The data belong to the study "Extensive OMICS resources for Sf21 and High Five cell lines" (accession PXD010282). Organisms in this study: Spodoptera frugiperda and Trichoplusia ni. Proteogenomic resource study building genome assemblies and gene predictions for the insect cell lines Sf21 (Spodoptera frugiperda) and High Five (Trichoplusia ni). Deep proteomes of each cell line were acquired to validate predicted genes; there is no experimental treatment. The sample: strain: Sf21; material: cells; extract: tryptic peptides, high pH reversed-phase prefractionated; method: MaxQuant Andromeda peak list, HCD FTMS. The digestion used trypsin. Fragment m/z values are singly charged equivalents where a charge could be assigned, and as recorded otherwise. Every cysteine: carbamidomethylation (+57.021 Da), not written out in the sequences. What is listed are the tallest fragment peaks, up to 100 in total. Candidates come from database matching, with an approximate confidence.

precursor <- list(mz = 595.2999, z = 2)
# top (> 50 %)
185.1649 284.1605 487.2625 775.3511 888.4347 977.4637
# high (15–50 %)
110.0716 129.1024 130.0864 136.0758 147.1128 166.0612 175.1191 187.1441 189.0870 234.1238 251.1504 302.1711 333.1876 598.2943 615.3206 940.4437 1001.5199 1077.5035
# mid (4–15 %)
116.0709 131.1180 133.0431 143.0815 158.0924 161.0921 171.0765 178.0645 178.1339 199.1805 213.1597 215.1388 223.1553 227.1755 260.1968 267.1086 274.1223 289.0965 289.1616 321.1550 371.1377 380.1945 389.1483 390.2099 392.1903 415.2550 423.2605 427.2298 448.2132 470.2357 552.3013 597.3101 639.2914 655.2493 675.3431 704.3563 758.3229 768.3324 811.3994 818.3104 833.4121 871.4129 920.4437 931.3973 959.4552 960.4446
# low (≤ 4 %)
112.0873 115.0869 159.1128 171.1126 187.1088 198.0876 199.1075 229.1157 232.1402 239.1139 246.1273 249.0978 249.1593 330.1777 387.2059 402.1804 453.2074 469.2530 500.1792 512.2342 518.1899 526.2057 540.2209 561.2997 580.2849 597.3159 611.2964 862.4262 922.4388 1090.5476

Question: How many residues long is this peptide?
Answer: Length: 11 residues.

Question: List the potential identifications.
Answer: STILCQPTGGR - 90%

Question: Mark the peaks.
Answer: 775.3511 y_7; 487.2625 y_5; 888.4347 y_8; 284.1605 b_3-H2O; 615.3206 y_6; 189.0870 b_2; 175.1191 y_1; 302.1711 b_3; 187.1441 int(TI-CO); 1001.5199 y_9; 598.2943 y_6-NH3; 171.0765 b_2-H2O; 470.2357 y_5-NH3; 161.0921 a_2; 289.0965 int(CQ); 199.1805 int(IL-CO); 758.3229 y_7-NH3; 215.1388 int(TI); 274.1223 int(LC); 133.0431 imm(C(cam)); 289.1616 y_3; 597.3101 y_6-H2O; 158.0924 y_1-NH3; 227.1755 int(IL); 415.2550 b_4; 390.2099 y_4; 871.4129 y_8-NH3; 171.1126 int(PT-CO); 402.1804 int(LCQ); 232.1402 y_2; 469.2530 y_5-H2O; 387.2059 int(ILC); 199.1075 int(PT); 112.0873 imm(R-NH3); 246.1273 int(LC-CO)

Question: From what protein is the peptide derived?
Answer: 40S ribosomal protein S27 (LOC118278112, Q962Q3, Spodoptera frugiperda), residues 60 to 70.

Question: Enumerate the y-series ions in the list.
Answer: y1, y2, y3, y4, y5, y6, y7, y8 and y9.